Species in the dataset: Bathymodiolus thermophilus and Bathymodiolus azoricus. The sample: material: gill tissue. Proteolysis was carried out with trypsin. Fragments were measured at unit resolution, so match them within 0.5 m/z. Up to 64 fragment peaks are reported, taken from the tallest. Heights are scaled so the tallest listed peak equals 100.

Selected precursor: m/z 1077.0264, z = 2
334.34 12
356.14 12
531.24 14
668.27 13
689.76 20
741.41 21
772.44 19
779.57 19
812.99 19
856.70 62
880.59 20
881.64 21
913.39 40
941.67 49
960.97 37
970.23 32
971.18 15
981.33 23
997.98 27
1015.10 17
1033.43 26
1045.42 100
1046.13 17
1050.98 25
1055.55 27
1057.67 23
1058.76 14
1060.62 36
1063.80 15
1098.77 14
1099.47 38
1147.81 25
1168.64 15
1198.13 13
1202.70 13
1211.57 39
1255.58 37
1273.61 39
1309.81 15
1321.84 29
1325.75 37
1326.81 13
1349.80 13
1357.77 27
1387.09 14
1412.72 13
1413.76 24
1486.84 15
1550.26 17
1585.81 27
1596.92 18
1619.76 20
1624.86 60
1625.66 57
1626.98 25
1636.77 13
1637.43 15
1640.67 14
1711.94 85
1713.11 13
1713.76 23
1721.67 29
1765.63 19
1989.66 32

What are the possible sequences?
TIGGISPDSNLM(+15.99)ATFDEGIAK
Certainty: 99%

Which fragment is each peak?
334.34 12 ?
356.14 12 ?
531.24 14 ?
668.27 13 ?
689.76 20 ?
741.41 21 b8
772.44 19 ?
779.57 19 y7
812.99 19 y15++
856.70 62 y16++
880.59 20 y8
881.64 21 ?
913.39 40 y17++
941.67 49 y18++
960.97 37 ?
970.23 32 y19++
971.18 15 ?
981.33 23 ?
997.98 27 ?
1015.10 17 ?
1033.43 26 ?
1045.42 100 ?
1046.13 17 ?
1050.98 25 ?
1055.55 27 b11
1057.67 23 ?
1058.76 14 ?
1060.62 36 ?
1063.80 15 ?
1098.77 14 y10
1099.47 38 ?
1147.81 25 ?
1168.64 15 ?
1198.13 13 ?
1202.70 13 b12
1211.57 39 y11
1255.58 37 b13-H2O
1273.61 39 b13
1309.81 15 ?
1321.84 29 ?
1325.75 37 y12
1326.81 13 y12 13C
1349.80 13 ?
1357.77 27 b14-NH3
1387.09 14 ?
1412.72 13 y13
1413.76 24 ?
1486.84 15 ?
1550.26 17 ?
1585.81 27 ?
1596.92 18 ?
1619.76 20 b16-NH3
1624.86 60 y15
1625.66 57 ?
1626.98 25 ?
1636.77 13 b16
1637.43 15 ?
1640.67 14 ?
1711.94 85 y16
1713.11 13 y16 13C
1713.76 23 ?
1721.67 29 ?
1765.63 19 b17
1989.66 32 ?